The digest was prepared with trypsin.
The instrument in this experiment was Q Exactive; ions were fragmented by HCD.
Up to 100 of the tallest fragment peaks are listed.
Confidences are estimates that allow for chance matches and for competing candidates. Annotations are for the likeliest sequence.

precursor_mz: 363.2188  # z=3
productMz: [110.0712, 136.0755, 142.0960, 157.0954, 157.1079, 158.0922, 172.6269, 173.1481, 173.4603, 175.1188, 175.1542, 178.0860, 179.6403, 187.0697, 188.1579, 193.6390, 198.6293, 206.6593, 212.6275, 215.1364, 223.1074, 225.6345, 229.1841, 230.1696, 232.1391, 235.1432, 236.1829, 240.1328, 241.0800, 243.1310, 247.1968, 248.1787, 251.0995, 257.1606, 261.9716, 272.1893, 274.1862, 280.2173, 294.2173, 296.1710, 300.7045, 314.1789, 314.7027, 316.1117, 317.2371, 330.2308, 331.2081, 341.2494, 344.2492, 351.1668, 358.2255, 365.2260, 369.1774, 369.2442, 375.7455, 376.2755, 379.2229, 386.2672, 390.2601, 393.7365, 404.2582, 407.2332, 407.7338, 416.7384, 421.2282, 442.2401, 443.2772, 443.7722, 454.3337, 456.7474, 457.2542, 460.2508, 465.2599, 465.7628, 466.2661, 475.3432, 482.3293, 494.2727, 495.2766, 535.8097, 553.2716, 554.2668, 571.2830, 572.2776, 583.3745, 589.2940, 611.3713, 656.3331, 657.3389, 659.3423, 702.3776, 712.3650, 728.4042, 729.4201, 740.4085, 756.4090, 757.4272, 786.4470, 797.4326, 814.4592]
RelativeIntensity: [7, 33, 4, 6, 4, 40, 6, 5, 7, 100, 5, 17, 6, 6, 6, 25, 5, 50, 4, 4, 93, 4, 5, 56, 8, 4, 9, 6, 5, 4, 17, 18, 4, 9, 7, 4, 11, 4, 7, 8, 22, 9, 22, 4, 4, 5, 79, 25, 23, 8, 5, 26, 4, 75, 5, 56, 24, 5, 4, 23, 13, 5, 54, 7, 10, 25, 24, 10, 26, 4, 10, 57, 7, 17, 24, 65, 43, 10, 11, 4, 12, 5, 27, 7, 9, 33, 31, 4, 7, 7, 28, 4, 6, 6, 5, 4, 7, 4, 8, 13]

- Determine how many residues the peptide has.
  7 residues.

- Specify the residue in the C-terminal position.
  Arginine, symbol R.

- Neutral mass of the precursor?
  Taking the proton mass 1.00728 off the m/z and then multiplying by 3 gives 1086.635 Da.

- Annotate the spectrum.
  * 175.1188 = y1 +R
* 274.1862 = y2 +V
* 331.2081 = y3 +G
* 460.2508 = y4 +E
* 589.2940 = y5 +E
* 702.3776 = y6 +L
* 386.2672 = b1 +(tmt)-R
* 193.6390 = b1^2+
* 314.7027 = b3^2+ +LE
* 379.2229 = b4^2+ +E
* 814.4592 = b5 +G
* 407.7338 = b5^2+
* 157.1079 = y1-H2O
* 158.0922 = y1-NH3
* 257.1606 = y2-NH3
* 314.1789 = y3-NH3
* 442.2401 = y4-H2O
* 571.2830 = y5-H2O
* 482.3293 = b2-NH3
* 611.3713 = b3-NH3
* 740.4085 = b4-NH3
* 797.4326 = b5-NH3
* 316.1117 = internal EEG
* 230.1696 = tag ion

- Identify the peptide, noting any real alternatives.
  (tmt)-RLEEGVR 99%

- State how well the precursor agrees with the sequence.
  The calculated m/z equals 363.2189; accordingly, the error equals -0.3 ppm.

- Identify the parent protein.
  Sphingosine-1-phosphate lyase (DPL1, Q9C509), residues 425 to 431 (not unique: other genes encoding it, 4).